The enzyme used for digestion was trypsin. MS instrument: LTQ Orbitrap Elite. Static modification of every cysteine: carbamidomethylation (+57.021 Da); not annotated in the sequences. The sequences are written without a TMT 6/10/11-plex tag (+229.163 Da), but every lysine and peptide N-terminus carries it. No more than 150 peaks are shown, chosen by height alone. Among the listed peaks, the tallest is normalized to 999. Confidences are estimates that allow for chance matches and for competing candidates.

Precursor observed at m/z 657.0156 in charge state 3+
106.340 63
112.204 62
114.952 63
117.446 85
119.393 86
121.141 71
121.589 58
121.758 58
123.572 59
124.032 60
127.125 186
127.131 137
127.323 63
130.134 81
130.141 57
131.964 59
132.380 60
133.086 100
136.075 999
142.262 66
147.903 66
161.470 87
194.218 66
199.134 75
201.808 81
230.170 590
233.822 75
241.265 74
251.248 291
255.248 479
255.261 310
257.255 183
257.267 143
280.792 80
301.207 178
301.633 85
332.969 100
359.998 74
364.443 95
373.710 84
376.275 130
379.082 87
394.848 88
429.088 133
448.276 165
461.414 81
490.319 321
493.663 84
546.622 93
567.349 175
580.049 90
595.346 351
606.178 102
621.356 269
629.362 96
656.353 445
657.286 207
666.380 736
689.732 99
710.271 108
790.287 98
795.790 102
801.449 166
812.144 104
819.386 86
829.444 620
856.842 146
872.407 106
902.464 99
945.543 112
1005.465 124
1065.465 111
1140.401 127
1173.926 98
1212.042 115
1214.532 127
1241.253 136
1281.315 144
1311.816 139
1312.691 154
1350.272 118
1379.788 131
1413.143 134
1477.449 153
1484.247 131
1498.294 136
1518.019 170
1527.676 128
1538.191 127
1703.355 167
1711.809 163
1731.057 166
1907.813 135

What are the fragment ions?
376.275 = y1 +K | 490.319 = y2 +N | 621.356 = y3 +M | 301.207 = b1 +A | 448.276 = b2 +F | 595.346 = b3 +F | 666.380 = b4 +A | 829.444 = b5 +Y | 567.349 = a3 | 801.449 = a5 | 136.075 = imm(Y) | 230.170 = tag ion | 127.125 = reporter ion | 127.131 = reporter ion | 130.134 = reporter ion | 130.141 = reporter ion

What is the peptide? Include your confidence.
AFFAYYNELMNK
Confidence: 99%

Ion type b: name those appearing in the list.
b1, b2, b3, b4 and b5.

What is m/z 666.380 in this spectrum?
The peak at m/z 666.380 belongs to b4, i.e. the first 4 residues (AFFA), charge 1+.

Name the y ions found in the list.
y1, y2 and y3.

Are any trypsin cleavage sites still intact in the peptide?
No.